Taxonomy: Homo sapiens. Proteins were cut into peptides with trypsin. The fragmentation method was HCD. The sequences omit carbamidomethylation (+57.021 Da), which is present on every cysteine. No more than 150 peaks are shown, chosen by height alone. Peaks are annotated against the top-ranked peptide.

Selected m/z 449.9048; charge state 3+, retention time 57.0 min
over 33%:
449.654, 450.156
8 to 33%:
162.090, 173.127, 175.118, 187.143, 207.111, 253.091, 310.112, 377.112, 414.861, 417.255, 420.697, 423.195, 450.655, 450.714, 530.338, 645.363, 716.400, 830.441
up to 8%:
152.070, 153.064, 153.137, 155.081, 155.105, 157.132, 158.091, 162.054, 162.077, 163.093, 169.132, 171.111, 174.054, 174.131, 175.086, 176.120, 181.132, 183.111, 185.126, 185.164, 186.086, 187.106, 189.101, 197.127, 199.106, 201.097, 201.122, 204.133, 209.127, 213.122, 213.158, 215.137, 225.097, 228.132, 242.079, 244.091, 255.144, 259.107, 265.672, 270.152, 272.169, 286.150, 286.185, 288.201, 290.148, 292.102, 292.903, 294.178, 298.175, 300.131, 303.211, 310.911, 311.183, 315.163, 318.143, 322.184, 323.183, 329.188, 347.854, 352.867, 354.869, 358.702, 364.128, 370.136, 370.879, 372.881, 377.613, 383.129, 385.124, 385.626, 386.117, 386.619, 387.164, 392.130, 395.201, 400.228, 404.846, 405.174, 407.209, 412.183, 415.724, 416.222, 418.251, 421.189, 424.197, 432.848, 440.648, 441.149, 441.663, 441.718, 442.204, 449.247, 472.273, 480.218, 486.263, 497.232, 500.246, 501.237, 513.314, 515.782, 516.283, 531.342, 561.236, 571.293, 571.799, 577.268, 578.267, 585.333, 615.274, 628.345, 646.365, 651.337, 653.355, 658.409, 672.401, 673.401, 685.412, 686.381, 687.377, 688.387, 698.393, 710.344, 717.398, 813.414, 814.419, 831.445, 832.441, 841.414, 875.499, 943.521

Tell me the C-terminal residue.
Arginine (R)

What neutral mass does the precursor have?
It comes to 1346.693 Da, via (m/z − 1.00728) × 3.

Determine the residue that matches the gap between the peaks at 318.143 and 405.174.
Here the gap is 87.031, a match for serine (S) with its residue mass of 87.032.

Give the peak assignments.
158.091 = y1-NH3, 162.090 = a1, 163.093 = a1 M+1, 175.118 = y1, 176.120 = y1 M+1, 209.127 = y3^2, 265.672 = y4^2, 286.185 = y2-NH3, 290.148 = a2, 300.131 = b2-H2O, 303.211 = y2, 315.163 = internal-SLN, 318.143 = b2, 358.702 = y6^2, 387.164 = b3-H2O, 400.228 = y3-NH3, 405.174 = b3, 407.209 = y7-NH3^2, 415.724 = y7^2, 416.222 = y7^2 M+1, 417.255 = y3, 500.246 = b4-H2O, 513.314 = y4-NH3, 515.782 = y9^2, 516.283 = y9^2 M+1, 530.338 = y4, 531.342 = y4 M+1, 571.293 = y10-NH3^2, 571.799 = y10-NH3^2 M+1, 615.274 = b5-NH3, 645.363 = y5, 646.365 = y5 M+1, 698.393 = y6-H2O, 716.400 = y6, 717.398 = y6 M+1, 813.414 = y7-NH3, 814.419 = y7-NH3 M+1, 830.441 = y7, 831.445 = y7 M+1, 832.441 = y7 M+2, 943.521 = y8

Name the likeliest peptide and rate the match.
- [Acetyl]-FQSLNADINKR (very high)

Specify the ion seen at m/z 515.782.
The ion y9^2 gives the peak at m/z 515.782; it corresponds to the last 9 residues (SLNADINKR), charge 2+.